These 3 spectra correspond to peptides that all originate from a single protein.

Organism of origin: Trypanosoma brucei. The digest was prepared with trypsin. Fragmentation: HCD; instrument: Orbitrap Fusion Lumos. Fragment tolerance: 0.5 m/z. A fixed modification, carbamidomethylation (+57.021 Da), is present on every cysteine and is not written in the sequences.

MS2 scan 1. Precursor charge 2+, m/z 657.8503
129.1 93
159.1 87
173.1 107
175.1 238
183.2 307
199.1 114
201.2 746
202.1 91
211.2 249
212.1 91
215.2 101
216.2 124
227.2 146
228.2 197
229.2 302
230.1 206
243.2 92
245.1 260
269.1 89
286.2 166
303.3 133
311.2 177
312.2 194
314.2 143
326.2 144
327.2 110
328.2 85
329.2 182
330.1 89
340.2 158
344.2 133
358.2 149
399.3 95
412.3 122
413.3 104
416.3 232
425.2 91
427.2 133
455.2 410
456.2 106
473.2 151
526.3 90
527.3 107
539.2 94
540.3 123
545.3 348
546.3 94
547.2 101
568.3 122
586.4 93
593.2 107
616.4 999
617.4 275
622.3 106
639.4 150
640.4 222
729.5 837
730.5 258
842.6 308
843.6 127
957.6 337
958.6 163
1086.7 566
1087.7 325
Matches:
1) EVEDLLAEIQR, firm, 99%
Annotation: 175.1 y1 | 303.3 y2 | 416.3 y3 | 545.3 y4 | 616.4 y5 | 729.5 y6 | 842.6 y7 | 957.6 y8 | 1086.7 y9 | 229.2 b2 | 358.2 b3 | 473.2 b4 | 586.4 b5 | 286.2 y2-NH3 | 399.3 y3-NH3 | 527.3 y4-H2O | 211.2 b2-H2O | 340.2 b3-H2O | 455.2 b4-H2O | 568.3 b5-H2O | 201.2 a2 | 456.2 b4-H2O isotope | 546.3 y4 isotope | 617.4 y5 isotope | 730.5 y6 isotope | 843.6 y7 isotope | 958.6 y8 isotope | 1087.7 y9 isotope

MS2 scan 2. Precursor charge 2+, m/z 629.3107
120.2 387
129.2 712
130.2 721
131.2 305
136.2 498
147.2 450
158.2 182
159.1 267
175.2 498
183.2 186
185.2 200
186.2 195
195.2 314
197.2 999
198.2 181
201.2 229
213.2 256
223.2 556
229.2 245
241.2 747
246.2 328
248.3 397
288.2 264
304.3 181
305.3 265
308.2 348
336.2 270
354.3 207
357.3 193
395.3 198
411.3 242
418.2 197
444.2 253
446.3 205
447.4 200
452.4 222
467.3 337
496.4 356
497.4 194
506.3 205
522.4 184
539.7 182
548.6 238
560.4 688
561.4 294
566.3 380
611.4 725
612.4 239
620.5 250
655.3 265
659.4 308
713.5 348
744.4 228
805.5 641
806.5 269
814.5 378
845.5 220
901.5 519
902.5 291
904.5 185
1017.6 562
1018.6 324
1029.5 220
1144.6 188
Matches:
1) LDQSTFVYER, firm, 99%
Annotation: 175.2 y1 | 304.3 y2 | 467.3 y3 | 566.3 y4 | 713.5 y5 | 814.5 y6 | 901.5 y7 | 1029.5 y8 | 1144.6 y9 | 229.2 b2 | 357.3 b3 | 444.2 b4 | 158.2 y1-NH3 | 201.2 a2 | 620.5 parent-H2O^2 | 120.2 imm(F) | 136.2 imm(Y) | 902.5 y7 isotope

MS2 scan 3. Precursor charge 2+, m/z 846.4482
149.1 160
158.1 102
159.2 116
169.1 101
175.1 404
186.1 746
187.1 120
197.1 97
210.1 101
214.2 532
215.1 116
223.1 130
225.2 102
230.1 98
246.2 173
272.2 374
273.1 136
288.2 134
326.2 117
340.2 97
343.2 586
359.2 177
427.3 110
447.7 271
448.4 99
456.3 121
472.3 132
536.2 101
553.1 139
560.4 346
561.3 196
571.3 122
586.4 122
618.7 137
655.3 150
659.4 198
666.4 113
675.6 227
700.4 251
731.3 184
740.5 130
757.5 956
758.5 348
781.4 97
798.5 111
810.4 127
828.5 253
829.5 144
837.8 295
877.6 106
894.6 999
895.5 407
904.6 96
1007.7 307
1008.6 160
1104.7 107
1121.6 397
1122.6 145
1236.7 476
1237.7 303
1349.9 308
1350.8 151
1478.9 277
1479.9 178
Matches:
1) NVELDNLHGNNIALR, firm, 99%
Annotation: 175.1 y1 | 288.2 y2 | 359.2 y3 | 472.3 y4 | 586.4 y5 | 700.4 y6 | 757.5 y7 | 894.6 y8 | 447.7 y8^2 | 1007.7 y9 | 1121.6 y10 | 1236.7 y11 | 1349.9 y12 | 675.6 y12^2 | 1478.9 y13 | 214.2 b2 | 343.2 b3 | 456.3 b4 | 571.3 b5 | 798.5 b7 | 158.1 y1-NH3 | 877.6 y8-NH3 | 1104.7 y10-NH3 | 197.1 b2-NH3 | 326.2 b3-NH3 | 781.4 b7-NH3 | 186.1 a2 | 758.5 y7 isotope | 895.5 y8 isotope | 1008.6 y9 isotope | 1122.6 y10 isotope | 1237.7 y11 isotope | 1350.8 y12 isotope | 1479.9 y13 isotope

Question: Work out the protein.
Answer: Uncharacterized protein (30M24.175, Q586S4).

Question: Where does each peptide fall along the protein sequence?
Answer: LDQSTFVYER (903-912), EVEDLLAEIQR (913-923), NVELDNLHGNNIALR (1106-1120).

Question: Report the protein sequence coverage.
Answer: Residue count: 36 covered of 1340 total (3%).